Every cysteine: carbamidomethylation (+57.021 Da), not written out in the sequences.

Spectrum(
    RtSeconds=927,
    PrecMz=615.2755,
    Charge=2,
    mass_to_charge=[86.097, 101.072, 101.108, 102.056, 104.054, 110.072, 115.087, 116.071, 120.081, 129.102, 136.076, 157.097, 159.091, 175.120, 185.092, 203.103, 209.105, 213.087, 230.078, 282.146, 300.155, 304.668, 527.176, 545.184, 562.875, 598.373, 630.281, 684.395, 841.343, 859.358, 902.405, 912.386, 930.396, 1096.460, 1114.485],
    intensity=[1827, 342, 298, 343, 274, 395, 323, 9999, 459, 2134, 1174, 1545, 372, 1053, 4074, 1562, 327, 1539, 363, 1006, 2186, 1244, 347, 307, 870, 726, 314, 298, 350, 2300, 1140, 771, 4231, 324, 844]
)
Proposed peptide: KWAEDGGDAPSP (90%)
Molecular formula: C53H76N14O20
Calculated mass: 1228.5360 Da
Precursor mass error: +0.3 ppm
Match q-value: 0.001
Taxon: Homo sapiens
Cleavage: one end was not made by the enzyme
Peaks accounted for:
* 116.07 = y1
* 930.40 = b9
* 185.09 = y2-H2O
* 859.36 = b8
* 300.16 = y3
* 203.10 = y2
* 902.41 = a9
* 282.15 = y3-H2O
* 1114.49 = b11
* 912.39 = b9-H2O
* 159.09 = immonium W
* 230.08 = internal DGG
* 841.34 = b8-H2O
* 102.06 = immonium E
* 1096.46 = b11-H2O
* 101.11 = a1

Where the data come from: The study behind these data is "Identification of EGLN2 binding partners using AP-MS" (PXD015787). The sample comes from Homo sapiens. Conditions of this sample: material: cell lysate GST pull-down; extract: GST affinity purification, tryptic peptides. Peptides were produced with trypsin as the protease. The instrument in this experiment was Q Exactive; ions were fragmented by HCD.